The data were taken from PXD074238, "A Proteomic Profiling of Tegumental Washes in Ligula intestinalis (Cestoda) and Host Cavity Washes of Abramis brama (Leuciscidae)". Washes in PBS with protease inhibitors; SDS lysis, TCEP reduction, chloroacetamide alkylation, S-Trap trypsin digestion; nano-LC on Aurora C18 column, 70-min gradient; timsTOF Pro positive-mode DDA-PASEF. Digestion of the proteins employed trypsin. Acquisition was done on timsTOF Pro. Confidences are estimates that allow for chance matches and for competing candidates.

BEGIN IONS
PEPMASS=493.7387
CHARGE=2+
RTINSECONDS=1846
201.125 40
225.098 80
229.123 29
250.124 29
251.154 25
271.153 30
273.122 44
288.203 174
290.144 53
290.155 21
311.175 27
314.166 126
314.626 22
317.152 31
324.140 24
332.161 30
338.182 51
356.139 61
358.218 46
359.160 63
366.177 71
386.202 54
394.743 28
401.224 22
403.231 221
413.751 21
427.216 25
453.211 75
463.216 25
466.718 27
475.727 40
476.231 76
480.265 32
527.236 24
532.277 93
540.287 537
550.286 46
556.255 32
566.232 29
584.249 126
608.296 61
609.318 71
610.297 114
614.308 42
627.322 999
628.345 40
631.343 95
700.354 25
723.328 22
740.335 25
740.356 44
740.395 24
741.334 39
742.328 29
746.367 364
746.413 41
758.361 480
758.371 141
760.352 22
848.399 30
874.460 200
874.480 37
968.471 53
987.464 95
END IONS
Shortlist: {"(+27.99)-TVMSHLDR": "85%"}
Modified residues: formylation on the N-terminus | Molecular formula: C40H67N13O14S | Monoisotopic mass: 985.4651 Da | Precursor error: -2.3 ppm | Backbone bonds with an ion: 5 of 7 | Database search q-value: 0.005 | Observed mass: 985.463 Da | Order not fixed by the main ion series: T1-V2, D7-R8
Fragment matches:
627.322 → y(5)
540.287 → y(4)
758.361 → y(6)
403.231 → y(3)
584.249 → b(5)
314.166 → y(5)++
610.297 → y(5)-NH3
225.098 → internal SH
453.211 → internal SHLD
366.177 → internal HLD
609.318 → y(5)-H2O
356.139 → internal MSH
386.202 → y(3)-NH3
290.144 → y(2)
338.182 → internal SHL
740.356 → y(6)-H2O
273.122 → y(2)-NH3
201.125 → a(2)
741.334 → y(6)-NH3
556.255 → a(5)
332.161 → a(3)
566.232 → b(5)-H2O
229.123 → b(2)